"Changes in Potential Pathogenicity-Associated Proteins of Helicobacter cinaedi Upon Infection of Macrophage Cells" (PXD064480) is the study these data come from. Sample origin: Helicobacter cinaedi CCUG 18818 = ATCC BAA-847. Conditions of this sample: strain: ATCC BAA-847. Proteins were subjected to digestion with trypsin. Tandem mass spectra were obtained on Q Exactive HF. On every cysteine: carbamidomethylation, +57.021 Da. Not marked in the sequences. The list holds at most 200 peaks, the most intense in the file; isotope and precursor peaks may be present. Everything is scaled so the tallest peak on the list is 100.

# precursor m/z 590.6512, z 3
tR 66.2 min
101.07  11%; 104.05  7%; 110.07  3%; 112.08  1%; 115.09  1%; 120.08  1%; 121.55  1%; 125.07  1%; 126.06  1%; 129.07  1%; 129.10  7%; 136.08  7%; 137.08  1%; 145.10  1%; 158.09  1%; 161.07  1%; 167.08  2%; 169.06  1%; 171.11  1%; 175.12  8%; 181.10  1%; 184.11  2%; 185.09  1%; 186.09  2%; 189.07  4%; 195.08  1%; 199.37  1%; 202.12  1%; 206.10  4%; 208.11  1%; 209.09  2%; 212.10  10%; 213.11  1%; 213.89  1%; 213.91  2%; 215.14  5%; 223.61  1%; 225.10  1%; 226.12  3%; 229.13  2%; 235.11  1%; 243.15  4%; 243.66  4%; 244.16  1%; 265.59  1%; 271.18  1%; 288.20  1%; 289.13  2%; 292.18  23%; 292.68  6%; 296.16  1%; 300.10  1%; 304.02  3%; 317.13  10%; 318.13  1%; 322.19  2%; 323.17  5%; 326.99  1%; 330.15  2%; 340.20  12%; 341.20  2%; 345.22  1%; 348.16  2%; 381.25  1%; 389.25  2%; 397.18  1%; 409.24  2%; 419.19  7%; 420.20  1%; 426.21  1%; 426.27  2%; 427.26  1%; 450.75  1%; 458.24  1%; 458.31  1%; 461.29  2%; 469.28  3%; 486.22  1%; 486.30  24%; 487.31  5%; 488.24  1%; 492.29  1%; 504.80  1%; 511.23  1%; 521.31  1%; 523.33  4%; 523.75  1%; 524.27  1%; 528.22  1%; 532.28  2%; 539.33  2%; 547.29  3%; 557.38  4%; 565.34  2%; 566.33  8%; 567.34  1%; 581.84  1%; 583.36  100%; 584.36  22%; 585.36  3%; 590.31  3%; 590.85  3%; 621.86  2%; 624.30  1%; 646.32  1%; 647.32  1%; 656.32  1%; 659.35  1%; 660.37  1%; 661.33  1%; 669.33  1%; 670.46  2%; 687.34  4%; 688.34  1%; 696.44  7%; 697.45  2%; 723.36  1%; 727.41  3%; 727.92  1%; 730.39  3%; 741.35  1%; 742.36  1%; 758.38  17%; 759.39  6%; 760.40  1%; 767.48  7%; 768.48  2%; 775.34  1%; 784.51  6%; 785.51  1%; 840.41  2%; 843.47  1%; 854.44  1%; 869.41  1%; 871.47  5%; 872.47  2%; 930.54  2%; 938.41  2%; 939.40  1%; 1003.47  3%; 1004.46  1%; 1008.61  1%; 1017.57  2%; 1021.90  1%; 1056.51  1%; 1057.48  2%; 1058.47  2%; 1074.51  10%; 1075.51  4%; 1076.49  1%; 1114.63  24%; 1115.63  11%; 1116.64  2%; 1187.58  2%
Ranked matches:
#1 MGQPNKPSYAIPPTIR (secure)
PTMs: none | Elemental formula: C79H128N22O22S | Calculated monoisotopic mass: 1768.9294 Da | Precursor mass error: +1.3 ppm | Share of listed intensity explained: 71% | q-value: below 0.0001 | Protein match: Pyridine nucleotide-disulfide oxidoreductase (trxB_2, A0AAI8ML46) | Location: 129-144
Identified fragments: y_5 at 583.36; y_4 at 486.30; y_10 at 1114.63; y_5 2+ at 292.18; y_5 13C at 584.36; int. PNK at 340.20; imm. Q at 101.07; y_10 13C at 1115.63; b_3 at 317.13; int. PN at 212.10; b_10 at 1074.51; y_5-NH3 at 566.33; y_1 at 175.12; imm. Y at 136.08; y_6 at 696.44; int. PSYA at 419.19; y_7 at 767.48; imm. M at 104.05; y_5 2+ 13C at 292.68; int. TI at 215.14; y_4 13C at 487.31; b_10 13C at 1075.51; int. NK at 243.15; b_2 at 189.07; y_4 2+ at 243.66; y_5 13C2 at 585.36; int. QP at 226.12; y_13 2+ at 727.41; b_9 at 1003.47; y_4-NH3 at 469.28; y_9 at 1017.57; y_3 at 389.25; y_8 at 930.54; y_10 13C2 at 1116.64; y_7 13C at 768.48; y_5-H2O at 565.34; int. PSYAI at 532.28; int. PN-CO at 184.11; b_10-NH3 at 1057.48; int. PNK 13C at 341.20; y_6 13C at 697.45; int. PSY at 348.16; int. PSY-H2O at 330.15; int. GQ at 186.09; int. IPPT at 409.24; int. PS-H2O at 167.08; y_11 2+ at 621.86; b_10-NH3 13C at 1058.47; b_8 at 840.41; b_11 at 1187.58; y_5-NH3 13C at 567.34; int. PS at 185.09; a_2 at 161.07; int. PSYA 13C at 420.20; int. PPT at 296.16; y_1-NH3 at 158.09; b_5 at 528.22; y_2 at 288.20; b_3 13C at 318.13; b_3-NH3 at 300.10; b_6 at 656.32; y_2-NH3 at 271.18; int. PN 13C at 213.11; y_4 2+ 13C at 244.16; int. YA at 235.11; imm. Y 13C at 137.08